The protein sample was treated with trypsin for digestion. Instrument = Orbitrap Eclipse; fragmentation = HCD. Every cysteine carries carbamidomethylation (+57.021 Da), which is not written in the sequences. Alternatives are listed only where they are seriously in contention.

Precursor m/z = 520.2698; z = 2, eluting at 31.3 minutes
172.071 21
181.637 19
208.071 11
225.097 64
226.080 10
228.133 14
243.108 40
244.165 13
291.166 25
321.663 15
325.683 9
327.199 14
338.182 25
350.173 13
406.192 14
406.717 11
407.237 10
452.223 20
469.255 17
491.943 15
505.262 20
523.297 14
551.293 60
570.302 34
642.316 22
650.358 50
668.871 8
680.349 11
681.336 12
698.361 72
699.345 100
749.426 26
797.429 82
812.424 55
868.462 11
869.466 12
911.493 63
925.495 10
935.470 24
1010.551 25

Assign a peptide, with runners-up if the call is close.
- NGAVQTFFR 99%

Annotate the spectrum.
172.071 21 b2
181.637 19 ?
208.071 11 ?
225.097 64 b3-H2O
226.080 10 b3-NH3
228.133 14 int(GAV)
243.108 40 b3
244.165 13 ?
291.166 25 ?
321.663 15 ?
325.683 9 ?
327.199 14 ?
338.182 25 ?
350.173 13 ?
406.192 14 ?
406.717 11 ?
407.237 10 ?
452.223 20 b5-H2O
469.255 17 y3
491.943 15 ?
505.262 20 ?
523.297 14 ?
551.293 60 ?
570.302 34 y4
642.316 22 ?
650.358 50 ?
668.871 8 ?
680.349 11 y5-H2O
681.336 12 y5-NH3
698.361 72 y5
699.345 100 ?
749.426 26 ?
797.429 82 y6
812.424 55 ?
868.462 11 y7
869.466 12 y7 iso1
911.493 63 ?
925.495 10 y8
935.470 24 ?
1010.551 25 ?